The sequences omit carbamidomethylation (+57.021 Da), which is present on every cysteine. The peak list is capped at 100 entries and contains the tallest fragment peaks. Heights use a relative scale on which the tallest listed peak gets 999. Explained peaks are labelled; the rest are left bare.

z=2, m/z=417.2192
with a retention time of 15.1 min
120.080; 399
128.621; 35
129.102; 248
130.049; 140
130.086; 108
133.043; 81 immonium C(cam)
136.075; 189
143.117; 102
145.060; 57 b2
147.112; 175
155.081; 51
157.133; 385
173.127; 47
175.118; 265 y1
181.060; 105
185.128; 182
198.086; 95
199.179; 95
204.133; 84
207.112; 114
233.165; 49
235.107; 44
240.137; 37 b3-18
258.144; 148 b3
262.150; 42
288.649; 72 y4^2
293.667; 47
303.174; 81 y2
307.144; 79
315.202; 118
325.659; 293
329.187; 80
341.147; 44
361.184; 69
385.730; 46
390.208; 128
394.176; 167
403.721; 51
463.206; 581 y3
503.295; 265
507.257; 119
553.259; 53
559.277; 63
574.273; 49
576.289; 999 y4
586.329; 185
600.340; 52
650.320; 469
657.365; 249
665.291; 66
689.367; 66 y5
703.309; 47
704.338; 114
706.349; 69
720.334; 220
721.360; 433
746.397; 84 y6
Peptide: SGIICQR [confident]
Calculated mass: 832.4225 Da
Precursor error: +1.6 ppm
Explained intensity: 28%
Bond coverage: 6 of 6
Taxon: Caenorhabditis elegans
Measured neutral mass: 832.424 Da
Order not shown by the fragments: none

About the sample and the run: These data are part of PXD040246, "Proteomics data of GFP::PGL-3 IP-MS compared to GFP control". The biological source of the sample is Caenorhabditis elegans. Sample details: material: embryos; treatment: heat stress (26 °C); extract: GFP-Trap immunoprecipitation. enzyme=trypsin. The instrument in this experiment was Orbitrap Exploris 480; ions were fragmented by HCD.